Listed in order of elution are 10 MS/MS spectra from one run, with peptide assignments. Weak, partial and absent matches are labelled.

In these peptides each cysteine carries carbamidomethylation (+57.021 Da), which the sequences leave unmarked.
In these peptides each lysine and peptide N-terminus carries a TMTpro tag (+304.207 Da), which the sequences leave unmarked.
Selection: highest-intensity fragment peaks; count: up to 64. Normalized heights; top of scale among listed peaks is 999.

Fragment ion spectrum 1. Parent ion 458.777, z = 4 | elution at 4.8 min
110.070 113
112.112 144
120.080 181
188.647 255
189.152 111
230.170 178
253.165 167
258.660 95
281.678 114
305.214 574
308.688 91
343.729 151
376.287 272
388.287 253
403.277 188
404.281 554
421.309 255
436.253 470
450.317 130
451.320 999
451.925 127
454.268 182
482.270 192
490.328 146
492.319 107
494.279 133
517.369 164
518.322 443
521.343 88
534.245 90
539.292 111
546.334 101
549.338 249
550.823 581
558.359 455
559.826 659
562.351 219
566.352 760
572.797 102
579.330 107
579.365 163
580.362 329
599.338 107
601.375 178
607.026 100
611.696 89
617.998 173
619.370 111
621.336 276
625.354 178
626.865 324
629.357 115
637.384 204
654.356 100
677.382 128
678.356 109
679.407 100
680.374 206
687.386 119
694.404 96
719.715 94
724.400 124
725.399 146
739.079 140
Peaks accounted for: 451.32 y1 +K | 580.36 y2 +E | 637.38 y3 +G | 494.28 y6^2 +RPD(-18.01) | 550.82 y7^2 +I | 404.28 b1 +V | 518.32 b2 +N | 619.37 b3 +T | 626.87 b9^2 | 562.35 y2-18 | 281.68 y2-18^2 | 492.32 b6-18^2 | 376.29 a1 | 490.33 a2 | 454.27 precursor-18^4 | 305.21 whole tag
Assignment: VNTLIRPD(-18.01)GEK
Probability: 0.45
Other candidates: VNT(-18.01)LIRPDGEK (0.25)
Localization is not certain.

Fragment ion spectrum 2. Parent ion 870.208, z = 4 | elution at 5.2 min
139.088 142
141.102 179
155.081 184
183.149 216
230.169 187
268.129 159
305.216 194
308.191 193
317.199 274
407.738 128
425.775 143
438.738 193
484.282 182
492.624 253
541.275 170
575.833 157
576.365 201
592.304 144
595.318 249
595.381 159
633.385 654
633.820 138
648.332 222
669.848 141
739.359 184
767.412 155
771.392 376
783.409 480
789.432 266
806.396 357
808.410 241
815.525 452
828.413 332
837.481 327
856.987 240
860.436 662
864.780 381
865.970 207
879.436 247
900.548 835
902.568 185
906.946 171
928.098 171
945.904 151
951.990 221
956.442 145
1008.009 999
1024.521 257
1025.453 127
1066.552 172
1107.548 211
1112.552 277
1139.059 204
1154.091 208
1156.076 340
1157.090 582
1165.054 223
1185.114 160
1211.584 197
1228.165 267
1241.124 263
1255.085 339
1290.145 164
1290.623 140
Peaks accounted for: 783.41 y9 | 1024.52 y12 +GPS | 1008.01 y19^2 | 1107.55 y22^2 +AGA | 1156.08 y23^2 +P | 1241.12 y25^2 +P(+15.99)G | 576.37 b3 +GLT | 633.39 b4 +G | 900.55 b7 +PIG | 541.28 y6-17 | 865.97 precursor-17^4 | 268.13 int GPP(+15.99) | 305.22 whole tag
Assignment: GLTGPIGPP(+15.99)GPAGAP(+15.99)GDKGESGPSGPAGPTGAR
Probability: 0.35

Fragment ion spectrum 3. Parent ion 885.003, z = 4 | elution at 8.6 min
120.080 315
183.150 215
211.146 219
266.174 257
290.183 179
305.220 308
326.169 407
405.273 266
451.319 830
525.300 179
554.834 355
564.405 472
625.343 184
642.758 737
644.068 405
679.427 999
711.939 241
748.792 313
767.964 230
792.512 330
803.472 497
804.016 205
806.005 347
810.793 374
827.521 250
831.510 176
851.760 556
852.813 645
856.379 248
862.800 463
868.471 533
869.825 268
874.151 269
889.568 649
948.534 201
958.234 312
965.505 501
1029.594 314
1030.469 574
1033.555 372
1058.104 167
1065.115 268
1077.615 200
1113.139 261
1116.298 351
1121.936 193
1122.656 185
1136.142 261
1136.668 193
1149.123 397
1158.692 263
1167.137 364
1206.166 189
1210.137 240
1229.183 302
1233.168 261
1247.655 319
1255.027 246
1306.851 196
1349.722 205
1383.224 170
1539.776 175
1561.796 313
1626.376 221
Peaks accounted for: 451.32 y1 +K | 564.41 y2 +I | 679.43 y3 +D | 792.51 y4 +I | 889.57 y5 +P | 525.30 y6^2 +C | 554.83 b6^2 | 827.52 b8^2 +LK | 644.07 b10^3 +LY | 1122.66 b13^2 +AQD | 810.79 b15^3 +AD | 1149.12 y15-18^2 | 1206.17 y16-17^2 | 326.17 int PID
Assignment: AAGKGDLKLYAQDADGCPIDIK via the M+1 peak
Probability: 0.99
Mods: only the fixed ones | Share of listed intensity explained: 28%

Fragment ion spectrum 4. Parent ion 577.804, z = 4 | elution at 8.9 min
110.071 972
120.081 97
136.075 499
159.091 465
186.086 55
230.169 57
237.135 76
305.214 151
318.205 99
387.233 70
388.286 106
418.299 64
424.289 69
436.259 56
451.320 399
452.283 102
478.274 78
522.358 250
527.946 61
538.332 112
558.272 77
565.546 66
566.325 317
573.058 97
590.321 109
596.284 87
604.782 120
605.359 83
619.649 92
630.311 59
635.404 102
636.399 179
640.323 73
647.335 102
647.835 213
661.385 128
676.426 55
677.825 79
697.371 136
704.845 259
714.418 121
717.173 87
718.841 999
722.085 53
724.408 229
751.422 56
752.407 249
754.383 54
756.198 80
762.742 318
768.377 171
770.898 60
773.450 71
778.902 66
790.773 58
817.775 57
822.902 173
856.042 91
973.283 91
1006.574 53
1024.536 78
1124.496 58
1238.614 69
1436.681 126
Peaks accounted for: 451.32 y1 +K | 522.36 y2 +A | 636.40 y3 +N | 773.45 y4 +H | 387.23 y4^2 | 647.84 y9^2 | 697.37 y10^2 +V | 778.90 y11^2 +Y | 619.65 y13^3 +NW | 452.28 b1 +F | 566.33 b2 +N | 752.41 b3 +W | 1436.68 b9 | 424.29 a1 | 538.33 a2 | 724.41 a3 | 186.09 int NA | 237.14 int VH | 110.07 immonium H | 120.08 immonium F | 136.08 immonium Y | 159.09 immonium W | 305.21 whole tag
Assignment: FNWYVDGVEVHNAK with a sodium ion in place of a proton (+21.982 Da) (unlocalised)
Probability: 0.90

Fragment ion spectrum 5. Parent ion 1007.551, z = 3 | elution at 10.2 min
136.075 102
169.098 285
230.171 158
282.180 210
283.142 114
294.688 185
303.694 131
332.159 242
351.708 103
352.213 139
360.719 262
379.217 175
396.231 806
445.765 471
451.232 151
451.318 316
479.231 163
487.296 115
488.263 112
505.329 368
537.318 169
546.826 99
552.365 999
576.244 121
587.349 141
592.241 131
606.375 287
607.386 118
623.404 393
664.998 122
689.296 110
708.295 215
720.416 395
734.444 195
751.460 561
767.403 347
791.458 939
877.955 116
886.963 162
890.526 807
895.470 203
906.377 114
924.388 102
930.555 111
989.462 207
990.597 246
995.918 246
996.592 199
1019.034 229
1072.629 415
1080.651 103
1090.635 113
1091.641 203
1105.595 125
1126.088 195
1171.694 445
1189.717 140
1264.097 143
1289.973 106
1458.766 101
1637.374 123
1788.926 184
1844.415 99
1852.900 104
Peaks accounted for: 451.32 y1 +K | 552.37 y2 +T | 623.40 y3 +A | 751.46 y4 +Q | 505.33 b2 +TV | 606.38 b3 +T | 720.42 b4 +N | 791.46 b5 +A | 890.53 b6 +V | 1090.64 b8 +VT | 1189.72 b9 +V | 303.69 y3-17^2 | 734.44 y4-17 | 445.77 y5-17^2 | 1072.63 b8-18 | 1171.69 b9-18 | 1126.09 b18-18^2 | 169.10 int PA | 332.16 int PAY | 136.08 immonium Y | 1091.64 b8 iso1
Assignment: TVTNAVVTVPAYFN(+0.98)DSQRQATK via the M+1 peak
Probability: 0.55
Other candidates: TVTNAVVTVPAYFNDSQ(+0.98)RQATK via the M+1 peak (0.30)

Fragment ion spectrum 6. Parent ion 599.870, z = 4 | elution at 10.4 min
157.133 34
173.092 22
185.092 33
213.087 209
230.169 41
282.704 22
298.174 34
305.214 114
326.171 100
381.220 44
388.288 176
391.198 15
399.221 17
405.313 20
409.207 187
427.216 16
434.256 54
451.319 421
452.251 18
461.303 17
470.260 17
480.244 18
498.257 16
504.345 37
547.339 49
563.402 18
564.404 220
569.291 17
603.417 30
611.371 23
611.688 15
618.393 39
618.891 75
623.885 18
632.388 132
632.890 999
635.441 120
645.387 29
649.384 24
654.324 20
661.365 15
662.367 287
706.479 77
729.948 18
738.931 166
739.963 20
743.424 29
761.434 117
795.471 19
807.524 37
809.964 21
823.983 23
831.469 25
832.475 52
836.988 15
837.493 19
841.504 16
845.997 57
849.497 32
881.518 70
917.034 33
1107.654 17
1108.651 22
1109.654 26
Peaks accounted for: 451.32 y1 +K | 564.40 y2 +L | 282.70 y2^2 | 635.44 y3 +A | 706.48 y4 +A | 807.52 y5 +T | 434.26 b1 +E | 547.34 b2 +L | 662.37 b3 +D | 761.43 b4 +V | 832.48 b5 +A | 632.89 b6^2 +K | 738.93 b8^2 +PD | 795.47 b9^2 +L | 846.00 b10^2 +T | 881.52 b11^2 +A | 917.03 b12^2 +A | 743.42 b4-18 | 623.89 b6-18^2 | 836.99 b10-18^2 | 173.09 int TA | 185.09 int PD-28 | 213.09 int PD | 326.17 int PDL | 399.22 int LDVA | 427.22 int PDLT | 498.26 int PDLTA | 504.35 int AK | 569.29 int PDLTAA | 603.42 int VAK | 645.39 int KPD | 305.21 whole tag | 837.49 b10-18^2 iso1
Assignment: ELDVAKPDLTAALK
Probability: 0.99
Mods: only the fixed ones | Share of listed intensity explained: 75%

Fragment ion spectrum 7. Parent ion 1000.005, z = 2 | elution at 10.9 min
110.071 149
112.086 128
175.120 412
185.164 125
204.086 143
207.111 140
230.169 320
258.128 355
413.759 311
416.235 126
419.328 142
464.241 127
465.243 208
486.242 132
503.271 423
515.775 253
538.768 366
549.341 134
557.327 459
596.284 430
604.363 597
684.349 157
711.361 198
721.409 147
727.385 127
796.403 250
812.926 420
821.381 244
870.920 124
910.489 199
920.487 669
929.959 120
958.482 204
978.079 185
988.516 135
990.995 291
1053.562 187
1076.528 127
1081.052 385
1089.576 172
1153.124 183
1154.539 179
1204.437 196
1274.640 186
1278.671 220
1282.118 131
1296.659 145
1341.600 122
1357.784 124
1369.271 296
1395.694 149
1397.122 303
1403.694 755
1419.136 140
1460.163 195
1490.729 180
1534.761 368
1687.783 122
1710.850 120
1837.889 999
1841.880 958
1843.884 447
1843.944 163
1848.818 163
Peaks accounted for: 175.12 y1 +R | 503.27 y4 +AWA | 988.52 y9 | 1089.58 y10 +T | 1534.76 y14 | 465.24 b1 +C | 596.28 b2 +M | 796.40 b4 +LS | 1296.66 b9 | 486.24 y4-17 | 1278.67 b9-18 | 991.00 precursor-18^2 | 112.09 immonium R-17
Assignment: CMLSNTTAIAEAWAR
Probability: 0.99
Mods: only the fixed ones | Share of listed intensity explained: 20%

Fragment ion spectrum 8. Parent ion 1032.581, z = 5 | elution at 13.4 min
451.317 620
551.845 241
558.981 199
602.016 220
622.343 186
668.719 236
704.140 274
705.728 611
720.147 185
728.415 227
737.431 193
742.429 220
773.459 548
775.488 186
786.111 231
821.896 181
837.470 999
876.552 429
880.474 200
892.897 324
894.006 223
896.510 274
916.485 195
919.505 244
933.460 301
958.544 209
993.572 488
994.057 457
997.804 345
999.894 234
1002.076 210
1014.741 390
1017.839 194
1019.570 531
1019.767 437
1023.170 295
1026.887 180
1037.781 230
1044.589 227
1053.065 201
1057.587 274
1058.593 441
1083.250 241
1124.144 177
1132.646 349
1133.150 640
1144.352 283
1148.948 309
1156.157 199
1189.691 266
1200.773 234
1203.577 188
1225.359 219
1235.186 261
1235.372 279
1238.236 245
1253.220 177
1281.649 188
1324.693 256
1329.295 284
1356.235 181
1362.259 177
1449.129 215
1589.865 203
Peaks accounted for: 451.32 y1 +K | 551.85 b4^2 | 737.43 b7^2 +EEI | 837.47 b9^2 +AE | 894.01 b10^2 +L | 1057.59 b13^2 +QAQ | 775.49 y5-18 | 728.42 b7-18^2 | 1019.57 precursor-64^5 | 1019.77 precursor-64^5 iso1
Assignment: KVHEEEIAELQAQIQYAQISVEM(+15.99)DVTKPDLSAALK via the M+1 peak
Probability: 0.50
Other candidates: KVHEEEIAELQAQIQYAQISVEMDVTKP(+15.99)DLSAALK via the M+1 peak (0.05)
Localization is not certain.

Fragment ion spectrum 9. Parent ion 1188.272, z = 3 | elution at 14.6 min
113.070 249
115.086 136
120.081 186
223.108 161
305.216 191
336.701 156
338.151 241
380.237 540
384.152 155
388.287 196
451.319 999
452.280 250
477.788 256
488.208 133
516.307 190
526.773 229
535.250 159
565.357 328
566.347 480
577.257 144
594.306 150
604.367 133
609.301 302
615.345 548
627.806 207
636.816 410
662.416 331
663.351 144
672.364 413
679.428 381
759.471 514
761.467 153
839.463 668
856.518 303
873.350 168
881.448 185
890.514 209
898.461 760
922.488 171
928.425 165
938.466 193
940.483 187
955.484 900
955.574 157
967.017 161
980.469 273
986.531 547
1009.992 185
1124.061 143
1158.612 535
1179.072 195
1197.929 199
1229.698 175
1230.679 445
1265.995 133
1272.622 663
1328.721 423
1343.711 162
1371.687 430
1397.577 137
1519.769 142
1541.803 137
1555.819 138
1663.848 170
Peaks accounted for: 451.32 y1 +K | 566.35 y2 +D | 679.43 y3 +L | 839.46 y4 +C | 986.53 y5 +F | 1158.61 y7 +AT | 1328.72 y9 +GL | 452.28 b1 +F | 615.35 b2 +Y | 672.36 b3 +G | 898.46 b5 +PE | 955.48 b6 +G | 1272.62 b9 +PYG | 1371.69 b10 +V | 120.08 immonium F | 305.22 whole tag
Assignment: FYGPEGPYGVFAGRDASRGLATFCLDK via the M+3 peak
Probability: 0.90
Mods: only the fixed ones | Share of listed intensity explained: 45%

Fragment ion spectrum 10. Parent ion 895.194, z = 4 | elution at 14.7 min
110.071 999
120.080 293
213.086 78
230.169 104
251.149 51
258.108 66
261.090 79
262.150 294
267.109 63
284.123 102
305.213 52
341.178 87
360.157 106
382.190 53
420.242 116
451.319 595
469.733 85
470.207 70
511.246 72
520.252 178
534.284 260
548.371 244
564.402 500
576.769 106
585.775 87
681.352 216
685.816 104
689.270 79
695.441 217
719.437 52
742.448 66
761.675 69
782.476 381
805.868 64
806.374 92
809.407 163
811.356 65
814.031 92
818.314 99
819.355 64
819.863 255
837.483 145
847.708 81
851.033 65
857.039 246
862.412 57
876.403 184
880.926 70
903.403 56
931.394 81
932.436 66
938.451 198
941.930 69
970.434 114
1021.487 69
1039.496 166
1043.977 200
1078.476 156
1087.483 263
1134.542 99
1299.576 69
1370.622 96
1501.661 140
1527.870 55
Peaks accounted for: 451.32 y1 +K | 564.40 y2 +L | 695.44 y3 +M | 782.48 y4 +S | 420.24 b1 +D | 534.28 b2 +N | 681.35 b3 +F | 809.41 b4 +Q | 938.45 b5 +E | 1039.50 b6 +T | 1299.58 b8 +ME | 1370.62 b9 +A | 1501.66 b10 +M | 819.86 b11^2 +H | 876.40 b12^2 +I | 941.93 b13^2 +M | 970.43 b14^2 +G | 1043.98 b15^2 +F | 1087.48 b16^2 +S | 814.03 b18^3 +HE | 857.04 b19^3 +E | 932.44 b21^3 +IL | 1021.49 b6-18 | 811.36 b11-17^2 | 1078.48 b16-18^2 | 251.15 int HI | 258.11 int QE | 261.09 int ME | 267.11 int HE | 382.19 int MHI | 110.07 immonium H | 120.08 immonium F | 305.21 whole tag
Assignment: DNFQETMEAMHIMGFSHEEILSMLK via the M+1 peak
Probability: 0.99
Mods: only the fixed ones | Share of listed intensity explained: 69%

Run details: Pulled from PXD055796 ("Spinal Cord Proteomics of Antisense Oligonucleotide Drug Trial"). Biological source: Homo sapiens. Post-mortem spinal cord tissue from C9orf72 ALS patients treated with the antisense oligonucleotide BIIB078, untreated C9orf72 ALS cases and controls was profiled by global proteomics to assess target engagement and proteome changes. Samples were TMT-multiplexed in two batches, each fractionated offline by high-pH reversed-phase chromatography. Experimental condition: run type: fraction series; material: spinal cord tissue; extract: high-pH reversed-phase peptide fraction; fraction: 06. Cleavage enzyme: trypsin. Recorded with HCD fragmentation (instrument: Orbitrap Astral).